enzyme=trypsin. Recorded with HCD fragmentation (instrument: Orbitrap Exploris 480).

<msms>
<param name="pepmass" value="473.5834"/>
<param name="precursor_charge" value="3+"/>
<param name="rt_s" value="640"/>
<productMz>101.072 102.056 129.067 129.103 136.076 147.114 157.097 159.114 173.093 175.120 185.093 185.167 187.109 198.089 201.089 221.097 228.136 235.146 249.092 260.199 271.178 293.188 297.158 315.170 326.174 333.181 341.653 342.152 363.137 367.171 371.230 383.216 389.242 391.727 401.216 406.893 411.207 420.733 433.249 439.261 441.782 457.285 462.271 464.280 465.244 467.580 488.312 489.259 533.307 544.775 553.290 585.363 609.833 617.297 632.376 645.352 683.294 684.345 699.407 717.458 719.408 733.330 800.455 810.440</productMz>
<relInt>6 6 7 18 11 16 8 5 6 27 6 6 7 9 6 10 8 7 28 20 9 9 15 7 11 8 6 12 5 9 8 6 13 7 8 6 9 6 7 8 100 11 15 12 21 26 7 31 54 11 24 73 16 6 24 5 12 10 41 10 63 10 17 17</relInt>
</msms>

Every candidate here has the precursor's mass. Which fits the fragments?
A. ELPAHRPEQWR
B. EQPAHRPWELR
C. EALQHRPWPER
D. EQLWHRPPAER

Choose C, EALQHRPWPER.

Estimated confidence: 0.99
Annotated peaks: 101.072 is imm. Q; 102.056 is a1; 173.093 is a2; 175.120 is y1; 201.089 is b2; 401.216 is y3; 406.893 is y9(3+); 420.733 is y6(2+); 467.580 is parent-H2O(3+); 489.259 is y7(2+); 544.775 is y8-NH3(2+); 553.290 is y8(2+); 609.833 is y9(2+); 645.352 is y10(2+); 684.345 is y5
Apparently also in the isolation window: M[Oxidation]TNPVELK [z=2] - 147.114 is y1; 249.092 is b2; 260.199 is y2; 363.137 is b3; 389.242 is y3; 488.312 is y4; 585.363 is y5; 699.407 is y6; 800.455 is y7